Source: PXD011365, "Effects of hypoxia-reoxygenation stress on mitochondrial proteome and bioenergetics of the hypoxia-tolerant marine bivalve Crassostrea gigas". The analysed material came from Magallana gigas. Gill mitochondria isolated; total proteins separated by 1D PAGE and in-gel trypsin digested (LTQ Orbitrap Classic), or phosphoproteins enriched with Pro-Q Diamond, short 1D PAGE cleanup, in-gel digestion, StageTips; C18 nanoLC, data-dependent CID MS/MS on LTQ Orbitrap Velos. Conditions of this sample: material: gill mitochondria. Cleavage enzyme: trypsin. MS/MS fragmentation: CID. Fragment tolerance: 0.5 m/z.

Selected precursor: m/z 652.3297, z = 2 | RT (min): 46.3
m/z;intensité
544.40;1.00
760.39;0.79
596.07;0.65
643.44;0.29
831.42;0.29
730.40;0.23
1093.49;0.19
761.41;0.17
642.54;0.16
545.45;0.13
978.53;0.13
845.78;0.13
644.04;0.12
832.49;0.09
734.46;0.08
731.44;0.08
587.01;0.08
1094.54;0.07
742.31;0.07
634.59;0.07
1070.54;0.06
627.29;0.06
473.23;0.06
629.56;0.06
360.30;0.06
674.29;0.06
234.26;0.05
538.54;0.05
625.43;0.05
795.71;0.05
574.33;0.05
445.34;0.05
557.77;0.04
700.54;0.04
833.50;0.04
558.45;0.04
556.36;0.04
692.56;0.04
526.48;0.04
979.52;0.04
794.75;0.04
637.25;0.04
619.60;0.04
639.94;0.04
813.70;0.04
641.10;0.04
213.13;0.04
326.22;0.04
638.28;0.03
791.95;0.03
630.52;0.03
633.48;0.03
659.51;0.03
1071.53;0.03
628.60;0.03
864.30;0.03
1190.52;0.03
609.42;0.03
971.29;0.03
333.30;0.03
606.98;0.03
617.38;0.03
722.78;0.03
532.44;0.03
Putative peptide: LPDFTADPNVSK
How sure: 0.99
Modifications: none
Calculated mass: 1302.6456 Da
Residues whose order the peaks leave open: A6-D7, P8-N9, S11-K12
What each peak is: 234.26 = y2 | 326.22 = b3 | 333.30 = y3 | 445.34 = a4 | 473.23 = b4 | 544.40 = y5 | 545.45 = y5 13C | 556.36 = b5-H2O | 574.33 = b5 | 596.07 = y11^2 | 617.38 = a6 | 627.29 = b6-H2O | 643.44 = p-H2O^2 | 730.40 = y7 | 731.44 = y7 13C | 742.31 = b7-H2O | 760.39 = b7 | 761.41 = b7 13C | 831.42 = y8 | 832.49 = y8 13C | 978.53 = y9 | 979.52 = y9 13C | 1070.54 = b10 | 1071.53 = b10 13C | 1093.49 = y10 | 1094.54 = y10 13C | 1190.52 = y11